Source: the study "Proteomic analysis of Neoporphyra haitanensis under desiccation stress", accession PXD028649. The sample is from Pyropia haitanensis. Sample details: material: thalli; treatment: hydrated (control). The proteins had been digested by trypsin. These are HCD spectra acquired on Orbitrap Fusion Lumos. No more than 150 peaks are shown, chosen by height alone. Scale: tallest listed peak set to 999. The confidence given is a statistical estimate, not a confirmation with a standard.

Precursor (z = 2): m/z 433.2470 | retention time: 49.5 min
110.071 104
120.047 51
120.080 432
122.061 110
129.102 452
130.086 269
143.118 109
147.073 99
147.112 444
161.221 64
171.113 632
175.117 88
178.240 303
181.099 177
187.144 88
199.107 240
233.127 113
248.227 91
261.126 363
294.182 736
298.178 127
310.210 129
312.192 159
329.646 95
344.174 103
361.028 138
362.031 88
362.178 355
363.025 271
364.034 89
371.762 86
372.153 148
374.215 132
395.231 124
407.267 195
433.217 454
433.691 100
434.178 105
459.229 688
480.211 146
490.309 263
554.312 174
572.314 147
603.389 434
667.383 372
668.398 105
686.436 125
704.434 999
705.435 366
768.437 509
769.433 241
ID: PTLM[Oxidation]IFK
Conf.: 99%
PTMs: oxidation on M4; Chemical formula: C41H68N8O10S; Monoisotopic mass: 864.4779 Da; Source protein: Thioredoxin (trxA, P50254); Location: 75-81; Precursor neutral mass: 864.479 Da; Specificity: one end was not made by the enzyme; Stretches of unproven order: none
Peak labels: 147.112 -> y1; 294.182 -> y2; 407.267 -> y3; 667.383 -> y5; 768.437 -> y6; 199.107 -> b2; 312.192 -> b3; 459.229 -> b4; 572.314 -> b5; 129.102 -> y1-H2O; 130.086 -> y1-NH3; 603.389 -> y5-CH4SO; 704.434 -> y6-CH4SO; 181.099 -> b2-H2O; 395.231 -> b4-CH4SO; 171.113 -> a2; 261.126 -> internal LM[Oxidation]; 362.178 -> internal TLM[Oxidation]; 120.080 -> immonium F; 705.435 -> y6-CH4SO M+1; 769.433 -> y6 M+1